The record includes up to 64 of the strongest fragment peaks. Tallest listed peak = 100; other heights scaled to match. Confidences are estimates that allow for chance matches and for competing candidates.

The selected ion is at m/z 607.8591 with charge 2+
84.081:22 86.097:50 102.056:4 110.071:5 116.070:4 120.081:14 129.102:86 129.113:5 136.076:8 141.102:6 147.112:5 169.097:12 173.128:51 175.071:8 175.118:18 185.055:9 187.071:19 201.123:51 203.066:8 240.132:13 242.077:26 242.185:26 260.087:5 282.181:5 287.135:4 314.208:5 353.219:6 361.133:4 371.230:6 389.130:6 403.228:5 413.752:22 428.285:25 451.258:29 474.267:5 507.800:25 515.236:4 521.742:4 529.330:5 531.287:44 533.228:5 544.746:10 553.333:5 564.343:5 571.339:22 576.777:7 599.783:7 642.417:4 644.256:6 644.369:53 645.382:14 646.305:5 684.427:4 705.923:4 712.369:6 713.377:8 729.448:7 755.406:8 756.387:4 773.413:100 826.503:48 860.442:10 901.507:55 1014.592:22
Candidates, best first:
1. SLLKELGAVER [99%]
Calculated monoisotopic mass: 1213.7030 Da
Intensity explained: 58%
Bond coverage: 9 of 10
From protein: NH(3)-dependent NAD(+) synthetase (nadE, A0ABN3ZMI8)
Organism: Bacillus atrophaeus
Measured neutral mass: 1213.704 Da
Stretches of unproven order: V9-E10
Labelled peaks: 84.08: immonium K-NH3, 86.10: immonium L/I, 102.06: immonium E, 129.11: immonium R, 173.13: a2, 175.12: y1, 201.12: b2, 242.19: int(LK), 287.14: y2-NH3, 314.21: b3, 371.23: b7++, 403.23: y3, 451.26: y8++, 474.27: y4, 507.80: y9++, 531.29: y5, 553.33: b5-H2O, 564.34: y10++, 571.34: b5, 644.37: y6, 684.43: b6, 755.41: y7-H2O, 756.39: y7-NH3, 773.41: y7, 901.51: y8, 1014.59: y9
Probably co-isolated: DSGEPSLTPLAK, charge 2, m/z 607.82; its peaks: 147.11: y1, 203.07: b2, 260.09: b3, 389.13: b4, 428.29: y4, 529.33: y5, 642.42: y6, 729.45: y7, 826.50: y8

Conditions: Organism of origin: Bacillus atrophaeus ATCC 9372. Experimental condition: strain: ATCC 9372; material: spores; extract: SDS-PAGE single band, trypsin digest. Peptides were generated by digestion with trypsin. The instrument was Q Exactive HF.